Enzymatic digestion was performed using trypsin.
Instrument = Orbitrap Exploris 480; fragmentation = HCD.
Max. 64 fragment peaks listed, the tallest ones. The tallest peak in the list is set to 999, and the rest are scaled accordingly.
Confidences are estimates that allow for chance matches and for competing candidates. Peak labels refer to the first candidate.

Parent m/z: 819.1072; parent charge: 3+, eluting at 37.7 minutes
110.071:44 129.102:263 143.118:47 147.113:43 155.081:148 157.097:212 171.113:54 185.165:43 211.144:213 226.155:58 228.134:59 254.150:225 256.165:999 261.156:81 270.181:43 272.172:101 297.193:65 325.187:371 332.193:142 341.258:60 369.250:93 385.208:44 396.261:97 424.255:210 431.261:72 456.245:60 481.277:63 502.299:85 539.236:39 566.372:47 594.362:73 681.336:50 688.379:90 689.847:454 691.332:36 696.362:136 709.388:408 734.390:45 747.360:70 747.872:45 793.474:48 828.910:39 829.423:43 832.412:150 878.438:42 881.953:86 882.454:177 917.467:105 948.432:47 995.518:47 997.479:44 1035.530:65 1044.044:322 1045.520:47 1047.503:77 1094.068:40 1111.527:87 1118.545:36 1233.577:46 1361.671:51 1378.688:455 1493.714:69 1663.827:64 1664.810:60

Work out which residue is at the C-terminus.
It is lysine (K).

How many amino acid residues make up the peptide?
Number of residues: 25.

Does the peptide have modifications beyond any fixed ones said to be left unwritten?
Nope.

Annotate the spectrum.
110.07 imm H | 129.10 a2+ | 143.12 int(VA-CO) | 147.11 y1+ | 155.08 int(PG) | 157.10 b2+ | 171.11 int(VA) | 211.14 int(LP) | 228.13 int(LN) | 254.15 int(PGV) | 256.17 b3+ | 261.16 y2+ | 270.18 int(VAV) | 325.19 int(PGVA) | 332.19 y3+ | 369.25 b4+ | 385.21 int(VGLD) | 424.26 int(PGVAV) | 431.26 y4+ | 481.28 int(PGVAVG) | 502.30 y5+ | 681.34 y13-NH3++ | 688.38 y6+ | 689.85 y13++ | 747.36 y14++ | 832.41 y16++ | 881.95 y17++ | 882.45 y8+ | 917.47 y18++ | 995.52 y20++ | 997.48 y9+ | 1035.53 y21-NH3++ | 1044.04 y21++ | 1111.53 y10+ | 1361.67 y13-NH3+ | 1378.69 y13+ | 1493.71 y14+ | 1663.83 y16+

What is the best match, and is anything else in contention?
GVVLPGVAVGLDPGLNDGHWAVANK
P(correct): 99%

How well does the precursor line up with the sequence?
The deviation from the calculated m/z of 819.1079 is -0.9 ppm.